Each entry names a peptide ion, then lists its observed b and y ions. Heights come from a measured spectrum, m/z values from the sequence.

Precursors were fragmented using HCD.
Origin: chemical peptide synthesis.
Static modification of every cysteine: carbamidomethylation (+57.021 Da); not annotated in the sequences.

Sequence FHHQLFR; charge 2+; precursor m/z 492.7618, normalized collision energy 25
285.135 66 b2
350.698 7 y5^2
419.228 28 y6^2
422.194 6 b3
563.330 19 y4
700.389 100 y5

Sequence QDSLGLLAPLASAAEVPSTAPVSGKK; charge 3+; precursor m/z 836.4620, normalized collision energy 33
147.113 8 y1
244.093 6 b2
331.125 54 b3
332.229 3 y3
419.261 8 y4
444.209 6 b4
486.280 12 y10^2
501.230 7 b5
614.314 8 b6
615.382 29 y6
686.420 5 y7
727.398 5 b7
787.467 6 y8
798.436 9 b8
855.475 24 y18^2
874.499 7 y9
890.994 10 y19^2
947.536 3 y20^2
971.552 100 y10
1032.589 3 y22^2
1070.620 16 y11
1199.663 13 y12
1270.700 14 y13
1341.737 7 y14
1428.769 14 y15
1499.806 4 y16
1709.943 7 y18

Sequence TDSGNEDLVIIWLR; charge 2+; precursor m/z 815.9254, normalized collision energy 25
175.119 10 y1
217.082 16 b2
288.203 26 y2
304.114 8 b3
361.135 2 b4
474.282 100 y3
475.178 7 b5
587.366 76 y4
604.221 13 b6
700.450 97 y5
707.888 16 y12^2
719.248 12 b7
765.402 2 y13^2
799.519 58 y6
832.332 16 b8
912.603 26 y7
931.400 26 b9
1027.630 48 y8
1044.484 23 b10
1156.672 23 y9
1157.568 16 b11
1270.715 13 y10
1327.737 15 y11
1343.648 4 b12
1414.769 9 y12

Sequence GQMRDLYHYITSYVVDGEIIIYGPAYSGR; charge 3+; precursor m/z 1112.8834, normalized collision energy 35
175.119 26 y1
186.087 6 b2
482.236 7 y4
501.235 100 b8^2
582.766 92 b9^2
588.256 10 b5
639.308 34 b10^2
650.326 18 y6
689.832 12 b11^2
701.340 9 b6
707.347 43 y7
733.348 17 b12^2
814.880 6 b13^2
864.403 77 b7
864.414 77 b14^2
870.410 54 y8
971.462 10 b16^2
983.495 39 y9
1001.462 44 b8
1096.579 47 y10
1164.526 13 b9
1209.663 16 y11
1378.657 6 b11
1395.727 25 y13
1510.754 24 y14
1510.761 24 y26^2
1609.822 12 y15